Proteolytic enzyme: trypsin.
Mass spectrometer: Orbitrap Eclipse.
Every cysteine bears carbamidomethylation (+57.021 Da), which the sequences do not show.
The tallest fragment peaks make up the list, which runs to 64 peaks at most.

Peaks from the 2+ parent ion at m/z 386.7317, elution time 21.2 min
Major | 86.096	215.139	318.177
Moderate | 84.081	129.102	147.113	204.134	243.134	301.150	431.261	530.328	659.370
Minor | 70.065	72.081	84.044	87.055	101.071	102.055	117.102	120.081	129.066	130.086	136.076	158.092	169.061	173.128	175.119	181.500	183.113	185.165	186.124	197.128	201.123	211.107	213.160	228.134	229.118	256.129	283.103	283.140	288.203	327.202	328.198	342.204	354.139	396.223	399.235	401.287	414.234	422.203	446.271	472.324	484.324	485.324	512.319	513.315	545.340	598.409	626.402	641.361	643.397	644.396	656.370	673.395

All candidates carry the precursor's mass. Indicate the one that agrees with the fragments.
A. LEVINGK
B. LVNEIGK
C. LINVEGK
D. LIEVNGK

A

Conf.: 0.99
Marked peaks: 72.081 immonium V, 84.044 immonium E-H2O, 84.081 immonium K-NH3, 86.096 immonium L/I, 87.055 immonium N, 102.055 immonium E, 129.102 y1-H2O, 130.086 y1-NH3, 147.113 y1, 185.165 int VI-CO, 186.124 y2-H2O, 201.123 int EV-CO, 204.134 y2, 211.107 int EV-H2O, 213.160 int VI, 215.139 a2, 228.134 int IN, 229.118 int EV, 243.134 b2, 301.150 y3-NH3, 318.177 y3, 327.202 int VIN, 342.204 b3, 414.234 y4-NH3, 431.261 y4, 530.328 y5, 641.361 y6-H2O, 659.370 y6